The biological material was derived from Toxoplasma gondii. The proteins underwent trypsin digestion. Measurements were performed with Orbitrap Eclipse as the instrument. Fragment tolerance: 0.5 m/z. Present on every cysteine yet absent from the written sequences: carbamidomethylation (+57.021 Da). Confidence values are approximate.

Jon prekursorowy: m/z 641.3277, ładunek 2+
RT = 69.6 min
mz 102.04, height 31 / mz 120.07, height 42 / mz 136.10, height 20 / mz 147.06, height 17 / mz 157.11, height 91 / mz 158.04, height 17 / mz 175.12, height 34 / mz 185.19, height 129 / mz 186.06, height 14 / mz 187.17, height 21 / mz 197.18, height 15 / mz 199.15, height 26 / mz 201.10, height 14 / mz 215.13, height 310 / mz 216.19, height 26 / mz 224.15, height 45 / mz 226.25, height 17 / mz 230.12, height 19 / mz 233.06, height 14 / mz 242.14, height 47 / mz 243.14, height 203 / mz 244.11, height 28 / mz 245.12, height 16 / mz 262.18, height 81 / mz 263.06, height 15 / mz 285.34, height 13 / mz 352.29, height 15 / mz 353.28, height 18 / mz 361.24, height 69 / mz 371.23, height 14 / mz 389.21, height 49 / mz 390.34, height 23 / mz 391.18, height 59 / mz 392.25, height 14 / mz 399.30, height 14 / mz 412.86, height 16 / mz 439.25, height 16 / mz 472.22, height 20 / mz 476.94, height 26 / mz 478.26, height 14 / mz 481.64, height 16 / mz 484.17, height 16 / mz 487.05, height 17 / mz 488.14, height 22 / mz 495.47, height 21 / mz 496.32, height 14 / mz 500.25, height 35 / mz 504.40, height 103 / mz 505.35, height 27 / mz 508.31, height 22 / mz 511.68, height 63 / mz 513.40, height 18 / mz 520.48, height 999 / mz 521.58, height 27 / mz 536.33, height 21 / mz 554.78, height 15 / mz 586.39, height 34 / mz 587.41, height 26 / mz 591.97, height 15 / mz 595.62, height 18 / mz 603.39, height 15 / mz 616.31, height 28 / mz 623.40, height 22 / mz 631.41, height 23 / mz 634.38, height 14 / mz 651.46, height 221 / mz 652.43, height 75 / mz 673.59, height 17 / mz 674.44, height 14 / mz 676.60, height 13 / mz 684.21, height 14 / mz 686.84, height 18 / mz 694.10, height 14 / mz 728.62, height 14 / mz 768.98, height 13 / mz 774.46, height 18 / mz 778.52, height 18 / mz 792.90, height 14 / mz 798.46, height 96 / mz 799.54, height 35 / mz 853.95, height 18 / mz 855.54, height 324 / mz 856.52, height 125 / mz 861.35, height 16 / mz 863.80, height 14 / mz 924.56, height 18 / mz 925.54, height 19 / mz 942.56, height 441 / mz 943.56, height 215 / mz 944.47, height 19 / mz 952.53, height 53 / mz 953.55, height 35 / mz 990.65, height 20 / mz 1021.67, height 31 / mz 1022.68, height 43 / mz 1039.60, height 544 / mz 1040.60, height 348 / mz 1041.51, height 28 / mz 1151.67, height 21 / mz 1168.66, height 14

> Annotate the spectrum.
120.07 -> Imm-F; 157.11 -> y1-18; 175.12 -> y1; 215.13 -> a2; 243.14 -> b2; 262.18 -> y2; 391.18 -> y3; 392.25 -> y3 isotope; 504.40 -> y4; 505.35 -> y4 isotope; 520.48 -> y9^2; 631.41 -> b6; 651.46 -> y5; 652.43 -> y5 isotope; 798.46 -> y6; 799.54 -> y6 isotope; 855.54 -> y7; 856.52 -> y7 isotope; 942.56 -> y8; 943.56 -> y8 isotope; 1021.67 -> y9-18; 1039.60 -> y9; 1040.60 -> y9 isotope; 1151.67 -> y10-17

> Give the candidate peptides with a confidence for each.
LEPSGFFLESR (confidence 99%)

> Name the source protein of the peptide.
Myosin-B/C (O00936), residues 574 to 584.